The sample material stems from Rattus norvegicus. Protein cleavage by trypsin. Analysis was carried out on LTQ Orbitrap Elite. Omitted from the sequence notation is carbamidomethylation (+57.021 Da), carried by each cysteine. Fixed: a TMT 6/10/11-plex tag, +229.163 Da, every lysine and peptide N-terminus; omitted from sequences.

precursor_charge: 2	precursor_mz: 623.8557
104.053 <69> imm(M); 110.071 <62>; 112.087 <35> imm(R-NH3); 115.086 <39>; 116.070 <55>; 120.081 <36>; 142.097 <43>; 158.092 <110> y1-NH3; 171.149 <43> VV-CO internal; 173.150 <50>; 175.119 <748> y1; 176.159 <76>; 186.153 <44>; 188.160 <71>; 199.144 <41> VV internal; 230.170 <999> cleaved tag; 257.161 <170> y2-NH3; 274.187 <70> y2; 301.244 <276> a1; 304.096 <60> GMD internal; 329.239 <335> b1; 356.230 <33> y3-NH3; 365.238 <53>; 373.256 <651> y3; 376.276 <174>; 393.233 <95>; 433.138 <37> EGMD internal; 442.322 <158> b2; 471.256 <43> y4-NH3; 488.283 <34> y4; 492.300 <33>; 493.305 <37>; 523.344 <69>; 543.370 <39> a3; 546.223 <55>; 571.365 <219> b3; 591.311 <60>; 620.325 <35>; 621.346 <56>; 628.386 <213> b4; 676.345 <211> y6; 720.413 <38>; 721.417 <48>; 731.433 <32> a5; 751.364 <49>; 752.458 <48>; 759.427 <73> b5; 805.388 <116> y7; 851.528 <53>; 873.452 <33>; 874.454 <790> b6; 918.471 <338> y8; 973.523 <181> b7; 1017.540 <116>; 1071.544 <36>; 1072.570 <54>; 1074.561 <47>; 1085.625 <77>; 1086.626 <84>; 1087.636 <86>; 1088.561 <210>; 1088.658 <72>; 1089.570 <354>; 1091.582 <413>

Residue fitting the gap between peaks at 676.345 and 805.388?
Taking the difference yields 129.043, in agreement with glutamate (E), residue mass 129.043.

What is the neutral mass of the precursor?
Multiplying (m/z − 1.00728) by 2 gives a neutral mass of 1245.697 Da.

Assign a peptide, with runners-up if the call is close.
VLEGMDVVR
Assignment confidence: firm

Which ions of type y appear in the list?
y1, y2, y3, y4, y6, y7 and y8.

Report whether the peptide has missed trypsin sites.
Missed sites: 0.